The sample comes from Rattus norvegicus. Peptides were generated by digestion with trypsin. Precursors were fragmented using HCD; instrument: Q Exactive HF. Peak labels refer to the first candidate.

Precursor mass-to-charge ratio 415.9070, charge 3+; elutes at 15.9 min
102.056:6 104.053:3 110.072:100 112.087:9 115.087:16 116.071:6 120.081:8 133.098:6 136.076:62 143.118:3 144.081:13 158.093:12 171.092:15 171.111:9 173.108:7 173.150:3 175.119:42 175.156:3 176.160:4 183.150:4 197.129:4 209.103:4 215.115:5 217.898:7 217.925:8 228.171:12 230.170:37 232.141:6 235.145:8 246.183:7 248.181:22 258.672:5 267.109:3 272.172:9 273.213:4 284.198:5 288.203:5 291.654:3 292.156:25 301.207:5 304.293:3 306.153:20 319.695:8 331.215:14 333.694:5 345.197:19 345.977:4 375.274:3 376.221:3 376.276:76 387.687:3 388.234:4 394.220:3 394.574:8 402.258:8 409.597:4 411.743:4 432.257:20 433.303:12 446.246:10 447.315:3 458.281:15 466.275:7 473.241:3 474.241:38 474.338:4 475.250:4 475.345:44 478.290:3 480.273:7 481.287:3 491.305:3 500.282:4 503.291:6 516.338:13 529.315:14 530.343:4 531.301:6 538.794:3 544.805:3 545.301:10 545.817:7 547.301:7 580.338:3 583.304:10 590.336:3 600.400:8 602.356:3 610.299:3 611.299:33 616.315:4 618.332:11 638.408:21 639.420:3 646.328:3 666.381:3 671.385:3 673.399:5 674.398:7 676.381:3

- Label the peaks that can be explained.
  376.28: y1
433.30: y2
580.34: y3
458.28: b2
529.32: b3
666.38: b4
333.69: b4++
516.34: y3-CH4SO
394.57: precursor-CH4SO+++
104.05: immonium M
110.07: immonium H
230.17: cleaved tag

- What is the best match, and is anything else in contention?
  {"[TMT6plex]-LDAHM[Oxidation]GK[TMT6plex]": "98%"}

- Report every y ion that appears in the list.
  y1, y2 and y3.

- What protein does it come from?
  SKI3 subunit of superkiller complex (Skic3, D3ZL50), residues 488 to 494; the same sequence is also encoded elsewhere (other genes: 1).